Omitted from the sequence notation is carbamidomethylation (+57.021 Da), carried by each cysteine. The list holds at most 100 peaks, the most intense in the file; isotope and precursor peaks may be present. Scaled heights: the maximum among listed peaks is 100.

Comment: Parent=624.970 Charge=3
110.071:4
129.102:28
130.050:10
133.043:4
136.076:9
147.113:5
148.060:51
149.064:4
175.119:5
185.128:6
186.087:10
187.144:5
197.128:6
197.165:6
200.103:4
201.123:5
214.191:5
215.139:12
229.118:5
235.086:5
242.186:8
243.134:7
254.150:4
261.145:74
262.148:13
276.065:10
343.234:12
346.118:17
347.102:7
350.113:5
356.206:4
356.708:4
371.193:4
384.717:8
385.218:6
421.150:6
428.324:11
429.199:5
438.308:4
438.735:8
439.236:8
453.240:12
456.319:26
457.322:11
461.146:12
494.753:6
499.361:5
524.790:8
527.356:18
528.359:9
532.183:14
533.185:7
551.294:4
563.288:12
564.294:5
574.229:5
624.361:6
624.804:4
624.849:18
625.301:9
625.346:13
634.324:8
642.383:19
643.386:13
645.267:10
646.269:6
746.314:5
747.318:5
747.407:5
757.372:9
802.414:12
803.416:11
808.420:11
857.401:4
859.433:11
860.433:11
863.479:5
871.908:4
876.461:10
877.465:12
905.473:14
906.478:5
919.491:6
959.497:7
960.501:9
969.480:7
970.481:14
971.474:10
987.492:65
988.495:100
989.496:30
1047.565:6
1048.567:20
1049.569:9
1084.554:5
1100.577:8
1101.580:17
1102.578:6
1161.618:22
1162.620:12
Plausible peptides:
1. LS[+27.9949]LEGDHSTPPSAYGSVK - 25%
2. [+27.9949]-LSLEGDHSTPPSAYGSVK - 15%
Too few site-determining ions to place the modification firmly.
Observed mass: 1871.888 Da
Peak assignments (top candidate): immonium H 110.071; y1-H2O+ 129.102; immonium Y 136.076; y1+ 147.113; a2+ 201.123; b2+ 229.118; y9++ 453.240; y8+ 808.420; y9+ 905.473; y9+ 13C 906.478

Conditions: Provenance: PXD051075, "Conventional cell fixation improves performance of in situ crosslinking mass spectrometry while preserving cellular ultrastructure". Species listed for the study: Escherichia coli and Homo sapiens. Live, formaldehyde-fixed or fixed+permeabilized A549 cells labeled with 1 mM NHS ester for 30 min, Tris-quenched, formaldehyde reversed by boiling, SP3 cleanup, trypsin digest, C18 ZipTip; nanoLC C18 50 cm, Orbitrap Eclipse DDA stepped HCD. Sample conditions: strain: A549; material: cells; treatment: no fixation; dose: 1 mM labeling reagent; time: 30 min labeling; medium: Ham's F-12K with 10% FBS. The proteins had been digested by trypsin. The peptide ions were fragmented by HCD; the mass spectrometer was Orbitrap Eclipse.